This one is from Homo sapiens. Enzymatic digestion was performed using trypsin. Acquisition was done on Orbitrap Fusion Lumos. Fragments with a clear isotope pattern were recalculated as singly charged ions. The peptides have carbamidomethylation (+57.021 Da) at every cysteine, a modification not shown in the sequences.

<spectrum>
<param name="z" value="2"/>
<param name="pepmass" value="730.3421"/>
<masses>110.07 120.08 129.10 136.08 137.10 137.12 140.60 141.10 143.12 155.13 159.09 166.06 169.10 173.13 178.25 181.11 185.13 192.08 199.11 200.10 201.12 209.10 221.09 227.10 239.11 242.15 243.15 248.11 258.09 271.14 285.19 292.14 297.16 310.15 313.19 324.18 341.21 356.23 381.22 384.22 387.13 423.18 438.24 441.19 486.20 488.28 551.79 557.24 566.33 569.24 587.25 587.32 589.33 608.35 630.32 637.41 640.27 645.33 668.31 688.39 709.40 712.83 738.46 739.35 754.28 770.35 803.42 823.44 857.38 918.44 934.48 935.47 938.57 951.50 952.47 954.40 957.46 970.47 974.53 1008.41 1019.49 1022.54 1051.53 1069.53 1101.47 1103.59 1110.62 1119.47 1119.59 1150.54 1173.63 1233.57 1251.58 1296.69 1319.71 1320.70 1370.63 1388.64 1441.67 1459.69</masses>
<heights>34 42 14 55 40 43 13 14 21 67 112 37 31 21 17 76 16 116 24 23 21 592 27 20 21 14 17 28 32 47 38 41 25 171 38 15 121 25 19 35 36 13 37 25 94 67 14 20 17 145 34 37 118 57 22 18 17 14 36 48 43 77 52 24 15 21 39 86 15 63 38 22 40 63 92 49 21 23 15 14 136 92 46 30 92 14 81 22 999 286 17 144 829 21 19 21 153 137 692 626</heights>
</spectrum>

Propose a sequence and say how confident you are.
AHTMTDDVTFWK[Label:13C(6)15N(2)] - 99%

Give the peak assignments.
155.13 y(1)
341.21 y(2)
488.28 y(3)
589.33 y(4)
688.39 y(5)
803.42 y(6)
918.44 y(7)
1019.49 y(8)
1150.54 y(9)
1251.58 y(10)
1388.64 y(11)
209.10 b(2)
310.15 b(3)
441.19 b(4)
137.12 y(1)-H2O
324.18 y(2)-NH3
1233.57 y(10)-H2O
1370.63 y(11)-H2O
292.14 b(3)-H2O
423.18 b(4)-H2O
754.28 b(7)-H2O
954.40 b(9)-H2O
1101.47 b(10)-H2O
181.11 a(2)
173.13 int(VT-CO)
201.12 int(VT)
239.11 int(HT)
110.07 immonium H
120.08 immonium F
159.09 immonium W

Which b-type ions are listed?
b2, b3 and b4.

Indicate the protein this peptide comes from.
Clathrin heavy chain 1 (CLTC, Q00610), residues 101 to 112.

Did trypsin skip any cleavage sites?
Missed sites: 0.

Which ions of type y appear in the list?
y1, y2, y3, y4, y5, y6, y7, y8, y9, y10 and y11.